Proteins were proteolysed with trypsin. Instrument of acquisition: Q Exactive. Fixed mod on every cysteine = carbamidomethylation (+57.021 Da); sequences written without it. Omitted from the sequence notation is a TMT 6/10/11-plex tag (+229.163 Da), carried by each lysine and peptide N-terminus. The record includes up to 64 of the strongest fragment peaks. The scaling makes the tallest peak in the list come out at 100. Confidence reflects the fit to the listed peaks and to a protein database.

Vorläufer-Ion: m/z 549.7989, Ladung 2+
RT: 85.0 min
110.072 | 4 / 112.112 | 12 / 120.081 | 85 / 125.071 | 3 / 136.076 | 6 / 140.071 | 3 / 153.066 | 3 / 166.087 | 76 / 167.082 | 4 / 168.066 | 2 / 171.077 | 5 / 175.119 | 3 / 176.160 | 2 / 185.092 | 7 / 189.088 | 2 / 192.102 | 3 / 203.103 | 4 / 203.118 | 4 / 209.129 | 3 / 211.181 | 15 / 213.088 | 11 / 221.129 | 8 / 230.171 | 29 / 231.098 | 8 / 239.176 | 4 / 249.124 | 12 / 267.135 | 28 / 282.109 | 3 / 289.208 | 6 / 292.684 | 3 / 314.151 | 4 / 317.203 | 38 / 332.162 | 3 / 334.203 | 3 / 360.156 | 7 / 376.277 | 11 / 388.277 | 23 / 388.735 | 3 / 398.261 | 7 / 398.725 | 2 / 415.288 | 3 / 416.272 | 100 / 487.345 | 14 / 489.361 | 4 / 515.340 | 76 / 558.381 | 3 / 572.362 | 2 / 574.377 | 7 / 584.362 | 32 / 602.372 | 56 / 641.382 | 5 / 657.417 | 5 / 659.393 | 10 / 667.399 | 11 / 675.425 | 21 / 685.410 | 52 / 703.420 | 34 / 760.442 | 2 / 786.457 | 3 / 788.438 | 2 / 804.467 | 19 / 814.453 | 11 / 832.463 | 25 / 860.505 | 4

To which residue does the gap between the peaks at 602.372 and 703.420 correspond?
The interval measures 101.048 and matches threonine (T), residue mass 101.048.

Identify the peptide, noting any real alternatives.
SVVSTETF [0.99]

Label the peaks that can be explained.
[(120.081, "imm F"), (166.087, "y1"), (171.077, "internal ST-H2O"), (189.088, "internal ST"), (203.103, "internal TE-CO"), (213.088, "internal TE-H2O"), (230.171, "tag ion"), (231.098, "internal TE"), (249.124, "y2-H2O"), (267.135, "y2"), (289.208, "a1"), (317.203, "b1"), (388.277, "a2"), (398.261, "b2-H2O"), (416.272, "b2"), (487.345, "a3"), (515.340, "b3"), (574.377, "a4"), (584.362, "b4-H2O"), (602.372, "b4"), (675.425, "a5"), (685.410, "b5-H2O"), (703.420, "b5"), (804.467, "a6"), (814.453, "b6-H2O"), (832.463, "b6")]

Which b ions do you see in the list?
b1, b2, b3, b4, b5 and b6.

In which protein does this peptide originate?
Large ribosomal subunit protein eL27A (RPL27A, P0C2H6), residues 94 to 101; it is shared, with other genes numbering 1.